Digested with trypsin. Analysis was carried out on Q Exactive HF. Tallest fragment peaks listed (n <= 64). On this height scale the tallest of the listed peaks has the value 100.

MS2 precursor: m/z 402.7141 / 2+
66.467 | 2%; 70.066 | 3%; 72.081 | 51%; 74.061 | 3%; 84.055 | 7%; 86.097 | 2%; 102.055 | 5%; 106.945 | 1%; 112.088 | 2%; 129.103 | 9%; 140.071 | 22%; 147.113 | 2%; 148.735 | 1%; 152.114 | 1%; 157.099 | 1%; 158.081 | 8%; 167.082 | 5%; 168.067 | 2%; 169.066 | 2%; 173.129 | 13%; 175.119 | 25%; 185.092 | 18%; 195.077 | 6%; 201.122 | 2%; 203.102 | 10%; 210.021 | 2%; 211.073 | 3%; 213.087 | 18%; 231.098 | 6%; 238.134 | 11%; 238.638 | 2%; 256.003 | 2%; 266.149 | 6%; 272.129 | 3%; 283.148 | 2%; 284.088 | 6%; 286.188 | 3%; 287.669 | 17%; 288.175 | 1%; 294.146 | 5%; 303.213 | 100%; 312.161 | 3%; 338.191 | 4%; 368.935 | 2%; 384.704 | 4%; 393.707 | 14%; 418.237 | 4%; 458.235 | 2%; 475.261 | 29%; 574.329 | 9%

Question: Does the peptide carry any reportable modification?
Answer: No, there is none to report.

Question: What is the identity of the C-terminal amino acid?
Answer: That is arginine (R).

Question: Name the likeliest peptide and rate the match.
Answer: ETVGDKR, near certain, 99%

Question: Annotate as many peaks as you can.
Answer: y2 = 303.213 | imm V = 72.081 | y4 = 475.261 | y1 = 175.119 | b2-H2O = 213.087 | y5^2 = 287.669 | prec-H2O^2 = 393.707 | internal TV-CO = 173.129 | y4^2 = 238.134 | a2 = 203.102 | y5 = 574.329 | b2 = 231.098 | a1 = 102.055 | y6^2 = 338.191 | y3 = 418.237 | imm T = 74.061 | y2-NH3 = 286.188 | imm R-NH3 = 112.088 | y4-NH3 = 458.235 | internal TV = 201.122

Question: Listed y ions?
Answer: y1, y2, y3, y4, y5 and y6.